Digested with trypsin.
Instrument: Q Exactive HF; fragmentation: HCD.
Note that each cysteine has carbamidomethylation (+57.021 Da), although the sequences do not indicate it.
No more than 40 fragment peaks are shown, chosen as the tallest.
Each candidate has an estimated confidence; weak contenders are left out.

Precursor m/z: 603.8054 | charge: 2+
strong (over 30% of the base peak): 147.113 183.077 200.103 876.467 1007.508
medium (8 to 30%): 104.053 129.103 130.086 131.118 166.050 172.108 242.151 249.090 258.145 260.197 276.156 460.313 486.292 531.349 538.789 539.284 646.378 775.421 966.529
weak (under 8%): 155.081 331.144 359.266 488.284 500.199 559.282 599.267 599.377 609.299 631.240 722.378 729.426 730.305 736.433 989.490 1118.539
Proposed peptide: AQMTEDATVIK (99%)
Elemental formula: C50H87N13O19S; Monoisotopic mass: 1205.5962 Da; Precursor error: +0.0 ppm; Backbone bonds with an ion: 9 of 10
Labelled peaks: {"104.05": "immonium M", "129.10": "y1-H2O", "130.09": "y1-NH3", "147.11": "y1", "172.11": "a2", "183.08": "b2-NH3", "200.10": "b2", "260.20": "y2", "331.14": "b3", "359.27": "y3", "460.31": "y4", "531.35": "y5", "559.28": "y10-H2O(2+)", "646.38": "y6", "775.42": "y7", "876.47": "y8", "989.49": "y9-H2O", "1007.51": "y9", "1118.54": "y10-NH3"}